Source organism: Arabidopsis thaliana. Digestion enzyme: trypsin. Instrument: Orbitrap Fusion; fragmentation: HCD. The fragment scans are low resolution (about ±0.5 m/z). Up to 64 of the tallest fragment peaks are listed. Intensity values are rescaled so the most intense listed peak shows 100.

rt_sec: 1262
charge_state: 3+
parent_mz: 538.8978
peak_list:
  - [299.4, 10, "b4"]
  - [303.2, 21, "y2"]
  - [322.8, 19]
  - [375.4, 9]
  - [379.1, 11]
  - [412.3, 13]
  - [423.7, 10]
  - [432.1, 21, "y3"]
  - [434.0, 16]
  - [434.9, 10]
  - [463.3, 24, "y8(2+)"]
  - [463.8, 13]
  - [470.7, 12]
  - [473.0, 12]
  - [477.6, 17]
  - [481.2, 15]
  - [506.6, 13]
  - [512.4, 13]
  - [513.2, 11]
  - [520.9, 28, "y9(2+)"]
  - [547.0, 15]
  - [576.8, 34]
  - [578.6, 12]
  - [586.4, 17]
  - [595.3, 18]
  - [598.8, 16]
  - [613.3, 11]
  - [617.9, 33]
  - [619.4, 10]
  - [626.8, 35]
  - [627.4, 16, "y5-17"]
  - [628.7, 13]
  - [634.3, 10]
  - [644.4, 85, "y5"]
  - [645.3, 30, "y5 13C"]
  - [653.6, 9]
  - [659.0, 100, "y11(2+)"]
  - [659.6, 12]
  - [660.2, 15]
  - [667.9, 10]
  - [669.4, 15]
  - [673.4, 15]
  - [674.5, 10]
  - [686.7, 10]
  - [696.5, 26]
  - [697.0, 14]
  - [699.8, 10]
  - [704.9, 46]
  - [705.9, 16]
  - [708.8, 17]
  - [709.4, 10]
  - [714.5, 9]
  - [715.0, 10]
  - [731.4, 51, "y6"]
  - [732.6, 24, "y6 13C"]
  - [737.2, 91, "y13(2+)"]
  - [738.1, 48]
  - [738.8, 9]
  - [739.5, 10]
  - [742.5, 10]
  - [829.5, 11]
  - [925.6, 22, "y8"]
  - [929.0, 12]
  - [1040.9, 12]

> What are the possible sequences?
AAGVM(+15.99)EDGHSPDEQR
Confidence: high

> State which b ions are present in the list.
b4.

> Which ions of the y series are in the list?
y2, y3, y5, y6, y8, y9, y11 and y13.

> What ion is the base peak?
Ion y11(2+) is the peak at m/z 659.0: the last 11 residues (MEDGHSPDEQR), charge 2+.

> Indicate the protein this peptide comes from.
OBP32pep, putative (DUF220) (JASSY, F4I5G3), residues 298 to 312 (other genes whose proteins hold it: 3).